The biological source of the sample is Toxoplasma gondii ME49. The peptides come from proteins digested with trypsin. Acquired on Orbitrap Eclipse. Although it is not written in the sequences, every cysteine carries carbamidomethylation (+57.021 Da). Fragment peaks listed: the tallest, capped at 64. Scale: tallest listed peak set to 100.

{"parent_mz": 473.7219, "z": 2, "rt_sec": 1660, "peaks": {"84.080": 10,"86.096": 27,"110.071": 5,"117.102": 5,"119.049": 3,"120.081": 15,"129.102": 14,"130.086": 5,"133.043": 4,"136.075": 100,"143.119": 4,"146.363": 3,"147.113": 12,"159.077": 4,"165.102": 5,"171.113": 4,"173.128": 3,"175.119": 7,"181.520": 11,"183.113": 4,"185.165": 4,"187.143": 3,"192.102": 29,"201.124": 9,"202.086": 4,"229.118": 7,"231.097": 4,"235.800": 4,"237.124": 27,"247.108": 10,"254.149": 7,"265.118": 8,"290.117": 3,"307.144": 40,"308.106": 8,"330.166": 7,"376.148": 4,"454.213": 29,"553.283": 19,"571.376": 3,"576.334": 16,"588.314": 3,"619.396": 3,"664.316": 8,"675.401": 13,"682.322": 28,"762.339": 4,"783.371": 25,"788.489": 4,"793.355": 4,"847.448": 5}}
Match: YTEVFCK
Confidence: near certain
Modifications: only the fixed ones
Formula: C43H63N9O13S
Calculated monoisotopic mass: 945.4266 Da
Precursor error: +2.8 ppm
Explained intensity: 67%
Source protein: SWI2/SNF2 ISWI-like (AT hook) (TGME49_273870, S8F5C2)
Location: 1231-1237
Species: Toxoplasma gondii
Residues whose order the peaks leave open: none
Matched peaks:
y1: 147.113
y2: 307.144
y3: 454.213
y4: 553.283
y5: 682.322
y6: 783.371
b2: 265.118
y1-H2O: 129.102
y1-NH3: 130.086
y2-NH3: 290.117
y5-H2O: 664.316
b2-H2O: 247.108
b3-H2O: 376.148
a2: 237.124
internal EV-CO: 201.124
internal EV: 229.118
internal TE: 231.097
internal FC: 308.106
internal TEV: 330.166
imm K-NH3: 84.080
imm F: 120.081
imm C(cam): 133.043
imm Y: 136.075